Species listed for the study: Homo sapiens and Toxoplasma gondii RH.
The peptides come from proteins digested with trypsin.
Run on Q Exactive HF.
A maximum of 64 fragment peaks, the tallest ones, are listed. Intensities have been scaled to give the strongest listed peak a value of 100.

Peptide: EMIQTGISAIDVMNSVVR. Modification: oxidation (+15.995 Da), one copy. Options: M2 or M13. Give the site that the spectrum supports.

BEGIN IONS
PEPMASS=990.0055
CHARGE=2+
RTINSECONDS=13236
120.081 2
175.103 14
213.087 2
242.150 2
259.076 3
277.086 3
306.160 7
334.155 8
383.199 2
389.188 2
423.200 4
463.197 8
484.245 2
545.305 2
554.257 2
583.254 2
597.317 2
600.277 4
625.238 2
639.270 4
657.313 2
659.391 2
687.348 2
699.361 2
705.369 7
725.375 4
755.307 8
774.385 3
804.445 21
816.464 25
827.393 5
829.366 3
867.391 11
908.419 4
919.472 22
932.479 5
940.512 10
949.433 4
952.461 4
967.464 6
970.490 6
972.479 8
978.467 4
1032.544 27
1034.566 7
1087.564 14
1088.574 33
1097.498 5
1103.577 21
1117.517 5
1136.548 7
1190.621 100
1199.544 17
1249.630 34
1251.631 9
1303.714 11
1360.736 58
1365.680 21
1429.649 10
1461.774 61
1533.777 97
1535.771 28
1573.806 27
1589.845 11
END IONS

y11 at 1190.621, y13 at 1360.736 and y14 at 1461.774 can be explained by M2 but not by M13. M2 is the site: EM(+15.99)IQTGISAIDVMNSVVR.

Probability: 99%
Peaks accounted for:
213.087  b2-CH4SO
242.150  IQ internal
259.076  b2-H2O
277.086  b2
389.188  M(+15.99)IQ internal
687.348  y6-H2O
705.369  y6
804.445  y7
919.472  y8
1032.544  y9
1103.577  y10
1190.621  y11
1303.714  y12
1360.736  y13
1461.774  y14
1589.845  y15